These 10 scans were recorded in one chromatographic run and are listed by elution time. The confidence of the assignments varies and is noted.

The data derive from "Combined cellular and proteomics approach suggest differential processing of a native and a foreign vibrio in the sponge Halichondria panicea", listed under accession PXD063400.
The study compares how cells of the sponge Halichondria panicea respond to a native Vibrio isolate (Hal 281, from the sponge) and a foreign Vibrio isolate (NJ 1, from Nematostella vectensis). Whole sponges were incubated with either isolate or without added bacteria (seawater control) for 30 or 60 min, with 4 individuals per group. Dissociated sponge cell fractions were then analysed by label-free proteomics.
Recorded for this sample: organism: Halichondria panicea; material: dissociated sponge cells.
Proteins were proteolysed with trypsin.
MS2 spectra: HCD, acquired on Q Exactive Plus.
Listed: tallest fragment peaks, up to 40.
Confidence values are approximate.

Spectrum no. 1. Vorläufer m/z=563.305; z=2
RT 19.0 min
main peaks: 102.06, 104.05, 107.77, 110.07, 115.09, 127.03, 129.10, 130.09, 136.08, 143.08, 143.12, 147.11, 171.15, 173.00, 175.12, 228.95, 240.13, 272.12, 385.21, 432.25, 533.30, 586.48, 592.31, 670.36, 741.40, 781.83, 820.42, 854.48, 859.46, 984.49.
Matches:
  AAEIAHTVSAR, 99%
Peak assignments:
175.12: y(1)
432.25: y(4)
533.30: y(5)
670.36: y(6)
741.40: y(7)
854.48: y(8)
143.08: b(2)
272.12: b(3)
385.21: b(4)
115.09: a(2)
102.06: immonium E
110.07: immonium H

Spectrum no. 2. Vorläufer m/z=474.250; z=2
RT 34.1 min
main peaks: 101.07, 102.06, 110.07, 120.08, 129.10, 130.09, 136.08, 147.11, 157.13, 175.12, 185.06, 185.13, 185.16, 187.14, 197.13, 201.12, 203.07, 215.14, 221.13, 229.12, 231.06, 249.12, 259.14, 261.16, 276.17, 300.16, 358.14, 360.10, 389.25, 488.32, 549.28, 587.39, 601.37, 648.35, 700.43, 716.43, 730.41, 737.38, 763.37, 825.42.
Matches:
  DDEVVITR picked at isotope +1, 99%
Peak assignments:
175.12: y(1)
276.17: y(2)
389.25: y(3)
488.32: y(4)
587.39: y(5)
716.43: y(6)
231.06: b(2)
360.10: b(3)
259.14: y(2)-NH3
203.07: a(2)
102.06: immonium E

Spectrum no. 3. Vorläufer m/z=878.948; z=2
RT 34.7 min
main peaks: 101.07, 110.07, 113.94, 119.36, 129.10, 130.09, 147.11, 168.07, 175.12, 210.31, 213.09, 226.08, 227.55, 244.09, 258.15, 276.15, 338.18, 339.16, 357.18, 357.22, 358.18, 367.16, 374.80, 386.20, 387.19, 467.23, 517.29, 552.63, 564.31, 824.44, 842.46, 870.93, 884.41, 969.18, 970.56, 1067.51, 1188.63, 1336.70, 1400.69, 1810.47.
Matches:
  QDLPDAM(+15.99)KPVEIQEK, 99%
Peak assignments:
147.11: y(1)
276.15: y(2)
517.29: y(4)
842.46: y(7)
970.56: y(8)
1188.63: y(10)
1400.69: y(12)
244.09: b(2)
357.18: b(3)
129.10: y(1)-H2O
130.09: y(1)-NH3
258.15: y(2)-H2O
386.20: y(3)-H2O
387.19: y(3)-NH3
824.44: y(7)-H2O
226.08: b(2)-H2O
339.16: b(3)-H2O
101.07: a(1)
213.09: int PD

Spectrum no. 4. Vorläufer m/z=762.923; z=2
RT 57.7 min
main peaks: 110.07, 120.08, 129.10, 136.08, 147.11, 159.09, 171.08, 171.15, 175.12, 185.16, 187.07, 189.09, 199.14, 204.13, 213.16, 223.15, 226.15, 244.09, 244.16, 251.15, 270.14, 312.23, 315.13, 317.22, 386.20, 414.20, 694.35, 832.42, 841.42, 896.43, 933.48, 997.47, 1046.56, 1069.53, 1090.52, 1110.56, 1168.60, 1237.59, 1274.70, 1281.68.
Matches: no confident match

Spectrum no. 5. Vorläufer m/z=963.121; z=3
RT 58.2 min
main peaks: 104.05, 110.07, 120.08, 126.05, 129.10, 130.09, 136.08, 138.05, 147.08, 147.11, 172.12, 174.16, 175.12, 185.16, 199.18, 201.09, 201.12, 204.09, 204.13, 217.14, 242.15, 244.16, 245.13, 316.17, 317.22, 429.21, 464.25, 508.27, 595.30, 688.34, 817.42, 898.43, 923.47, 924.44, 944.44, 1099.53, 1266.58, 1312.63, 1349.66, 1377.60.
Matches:
  MIAEVDKNNSGTIHYN(+0.98)EFLDMM(+15.99)LGK, 55%
  MIAEVDKNNSGTIHYNEFLDMM(+15.99)LGK picked at isotope +1, 15%
  MIAEVDKNNSGTIHYNEFLDM(+15.99)MLGK picked at isotope +1, 15%
Peak assignments (best match):
147.11: y(1)
204.13: y(2)
317.22: y(3)
464.25: y(4)
595.30: y(5)
1099.53: y(9)
1377.60: y(11)
245.13: b(2)
316.17: b(3)
129.10: y(1)-H2O
130.09: y(1)-NH3
217.14: a(2)
201.09: int AE
104.05: immonium M
110.07: immonium H
120.08: immonium F
136.08: immonium Y

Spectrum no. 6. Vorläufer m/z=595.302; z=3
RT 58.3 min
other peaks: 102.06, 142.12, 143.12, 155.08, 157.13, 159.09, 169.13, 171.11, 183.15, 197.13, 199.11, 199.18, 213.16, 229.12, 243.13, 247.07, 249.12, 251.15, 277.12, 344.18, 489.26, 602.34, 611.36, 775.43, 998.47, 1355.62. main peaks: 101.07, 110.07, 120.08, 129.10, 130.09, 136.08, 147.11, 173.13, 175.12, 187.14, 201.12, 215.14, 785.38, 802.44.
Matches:
  TITLEVEASDTIENVK, carrying a sodium ion in place of a proton (+21.982 Da) at an undetermined site, 40%
  none of these, 60%
Peak assignments:
147.11: y(1)
489.26: y(4)
602.34: y(5)
998.47: y(9)
1355.62: y(12)
785.38: y(14)^2
215.14: b(2)
129.10: y(1)-H2O
130.09: y(1)-NH3
197.13: b(2)-H2O
187.14: a(2)
344.18: int TLE
102.06: immonium E

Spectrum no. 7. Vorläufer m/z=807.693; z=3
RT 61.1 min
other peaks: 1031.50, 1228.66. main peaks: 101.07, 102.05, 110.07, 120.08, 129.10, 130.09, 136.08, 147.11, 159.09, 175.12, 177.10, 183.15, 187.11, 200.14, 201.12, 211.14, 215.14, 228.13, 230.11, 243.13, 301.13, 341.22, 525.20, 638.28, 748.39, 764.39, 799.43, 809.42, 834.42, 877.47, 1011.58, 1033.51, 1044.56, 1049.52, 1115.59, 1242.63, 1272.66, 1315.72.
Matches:
  KQFMEFDEDNSGDIDIM(+15.99)ELK picked at isotope +1, 55%
  none of these, 45%
Peak assignments:
147.11: y(1)
764.39: y(6)
877.47: y(7)
1049.52: y(9)
129.10: y(1)-H2O
130.09: y(1)-NH3
1031.50: y(9)-H2O
120.08: b(2)-H2O^2
101.07: immonium Q
102.05: immonium E

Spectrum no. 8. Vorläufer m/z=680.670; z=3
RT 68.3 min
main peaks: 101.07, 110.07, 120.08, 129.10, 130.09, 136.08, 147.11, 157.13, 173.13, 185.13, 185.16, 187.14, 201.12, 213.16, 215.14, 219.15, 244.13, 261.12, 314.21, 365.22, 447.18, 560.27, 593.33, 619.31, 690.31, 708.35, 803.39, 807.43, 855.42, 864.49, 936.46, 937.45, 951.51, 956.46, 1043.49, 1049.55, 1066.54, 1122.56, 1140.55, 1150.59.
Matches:
  KDEESTM(+15.99)LQTSLERTQK, 30%
  none of these, 70%
Peak assignments:
147.11: y(1)
956.46: y(16)^2
244.13: b(2)
690.31: b(6)
129.10: y(1)-H2O
130.09: y(1)-NH3
593.33: y(10)-H2O^2
101.07: immonium Q

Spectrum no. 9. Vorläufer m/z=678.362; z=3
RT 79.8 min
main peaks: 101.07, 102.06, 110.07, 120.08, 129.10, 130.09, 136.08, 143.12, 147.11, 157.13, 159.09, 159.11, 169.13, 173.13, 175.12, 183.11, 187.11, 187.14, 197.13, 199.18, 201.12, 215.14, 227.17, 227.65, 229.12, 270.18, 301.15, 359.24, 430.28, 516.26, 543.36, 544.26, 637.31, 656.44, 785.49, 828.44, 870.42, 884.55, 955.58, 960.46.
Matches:
  LSEDVYNQQAVEILAALR picked at isotope +1, 95%
Peak assignments:
175.12: y(1)
359.24: y(3)
430.28: y(4)
543.36: y(5)
656.44: y(6)
785.49: y(7)
884.55: y(8)
955.58: y(9)
201.12: b(2)
544.26: b(5)
183.11: b(2)-H2O
173.13: a(2)
516.26: a(5)
199.18: int IL-CO
227.17: int IL
229.12: int VE
101.07: immonium Q
102.06: immonium E
136.08: immonium Y

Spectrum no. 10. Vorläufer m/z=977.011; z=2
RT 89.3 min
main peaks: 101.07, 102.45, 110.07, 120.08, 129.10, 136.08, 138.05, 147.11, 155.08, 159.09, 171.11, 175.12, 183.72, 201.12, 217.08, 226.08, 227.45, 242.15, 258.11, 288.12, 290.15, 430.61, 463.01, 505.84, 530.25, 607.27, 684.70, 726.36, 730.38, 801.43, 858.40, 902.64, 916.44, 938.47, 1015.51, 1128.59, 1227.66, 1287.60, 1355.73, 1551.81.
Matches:
  TGENPVQVLVDAISNSGPR, 99%
Peak assignments:
175.12: y(1)
730.38: y(7)
801.43: y(8)
916.44: y(9)
1015.51: y(10)
1128.59: y(11)
1227.66: y(12)
1355.73: y(13)
1551.81: y(15)
288.12: b(3)
938.47: b(9)
101.07: immonium Q